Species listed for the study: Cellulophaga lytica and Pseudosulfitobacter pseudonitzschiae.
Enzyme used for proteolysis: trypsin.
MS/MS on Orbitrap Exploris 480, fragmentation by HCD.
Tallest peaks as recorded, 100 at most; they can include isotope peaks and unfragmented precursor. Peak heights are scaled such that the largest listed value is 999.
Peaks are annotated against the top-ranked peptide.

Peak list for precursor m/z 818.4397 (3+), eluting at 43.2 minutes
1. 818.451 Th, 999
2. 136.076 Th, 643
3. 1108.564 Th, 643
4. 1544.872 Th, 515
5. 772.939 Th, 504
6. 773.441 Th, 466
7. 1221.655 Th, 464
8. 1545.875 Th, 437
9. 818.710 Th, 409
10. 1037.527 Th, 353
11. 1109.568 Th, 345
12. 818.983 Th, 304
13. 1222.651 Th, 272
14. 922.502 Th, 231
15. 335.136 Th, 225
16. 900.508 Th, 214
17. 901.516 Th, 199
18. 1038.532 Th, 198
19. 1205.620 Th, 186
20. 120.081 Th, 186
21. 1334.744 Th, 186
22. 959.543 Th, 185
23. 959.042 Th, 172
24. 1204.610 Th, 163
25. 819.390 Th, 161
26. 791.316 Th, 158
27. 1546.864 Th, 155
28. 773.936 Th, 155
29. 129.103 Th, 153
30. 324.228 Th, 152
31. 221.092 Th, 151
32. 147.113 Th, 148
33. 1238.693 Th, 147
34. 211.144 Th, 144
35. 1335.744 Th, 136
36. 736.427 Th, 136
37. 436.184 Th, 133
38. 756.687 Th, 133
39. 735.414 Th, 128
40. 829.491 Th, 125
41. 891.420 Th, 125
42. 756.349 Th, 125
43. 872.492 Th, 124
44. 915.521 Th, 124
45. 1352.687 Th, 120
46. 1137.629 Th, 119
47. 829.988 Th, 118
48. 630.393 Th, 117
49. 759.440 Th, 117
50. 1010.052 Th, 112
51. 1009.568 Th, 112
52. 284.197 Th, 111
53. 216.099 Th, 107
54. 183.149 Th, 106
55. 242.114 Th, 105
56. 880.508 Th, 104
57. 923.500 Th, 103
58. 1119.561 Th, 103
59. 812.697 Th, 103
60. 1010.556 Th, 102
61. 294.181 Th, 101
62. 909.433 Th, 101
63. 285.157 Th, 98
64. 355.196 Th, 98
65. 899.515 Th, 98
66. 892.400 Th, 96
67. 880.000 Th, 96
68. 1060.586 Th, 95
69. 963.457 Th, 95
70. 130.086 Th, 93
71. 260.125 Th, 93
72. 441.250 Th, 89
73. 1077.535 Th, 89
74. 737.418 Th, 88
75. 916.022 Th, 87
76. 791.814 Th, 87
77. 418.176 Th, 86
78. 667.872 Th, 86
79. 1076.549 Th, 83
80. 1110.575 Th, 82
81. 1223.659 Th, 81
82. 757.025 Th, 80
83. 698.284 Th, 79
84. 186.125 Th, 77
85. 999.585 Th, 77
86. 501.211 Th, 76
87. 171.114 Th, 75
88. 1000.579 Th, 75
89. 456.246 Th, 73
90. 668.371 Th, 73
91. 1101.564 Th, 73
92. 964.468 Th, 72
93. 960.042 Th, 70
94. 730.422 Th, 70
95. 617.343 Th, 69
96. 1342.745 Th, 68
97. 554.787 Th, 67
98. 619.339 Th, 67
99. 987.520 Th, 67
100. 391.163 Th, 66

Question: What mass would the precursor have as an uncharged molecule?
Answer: In daltons, 2452.297, from (m/z − 1.00728) × 3.

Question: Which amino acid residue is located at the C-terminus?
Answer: Lysine [K].

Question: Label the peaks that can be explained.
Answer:
mz,ion
147.113,y1
630.393,y5
759.440,y6
922.502,y7
1037.527,y8
1108.564,y9
554.787,y9^2
1221.655,y10
1334.744,y11
667.872,y11^2
1544.872,y13
772.939,y13^2
829.491,y14^2
880.000,y15^2
915.521,y16^2
959.042,y17^2
1009.568,y18^2
221.092,b2
335.136,b3
436.184,b4
909.433,b9
1119.561,b11
129.103,y1-18
130.086,y1-17
1204.610,y10-17
418.176,b4-18
891.420,b9-18
892.400,b9-17
1101.564,b11-18
183.149,int LP-28
211.144,int LP
216.099,int NT
242.114,int TSA-18
260.125,int TSA
324.228,int LPL
136.076,imm. Y
668.371,y11^2 isotope
773.441,y13^2 isotope
773.936,y13^2 2nd isotope
829.988,y14^2 isotope
880.508,y15^2 isotope
916.022,y16^2 isotope
923.500,y7 isotope
959.543,y17^2 isotope
960.042,y17^2 2nd isotope
1038.532,y8 isotope
1109.568,y9 isotope
1110.575,y9 2nd isotope
1205.620,y10-17 isotope
1222.651,y10 isotope
1223.659,y10 2nd isotope
1335.744,y11 isotope
1545.875,y13 isotope

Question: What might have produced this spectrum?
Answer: YGNTTSATLPLLLADYENQLKK
Assignment confidence: 0.99

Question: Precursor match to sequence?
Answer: Theoretical m/z 818.4356; mass error +5.0 ppm.

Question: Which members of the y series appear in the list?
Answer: y1, y5, y6, y7, y8, y9, y10, y11, y13, y14, y15, y16, y17 and y18.

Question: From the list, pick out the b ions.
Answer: b2, b3, b4, b9 and b11.

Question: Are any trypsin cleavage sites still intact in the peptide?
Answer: 1, after K21.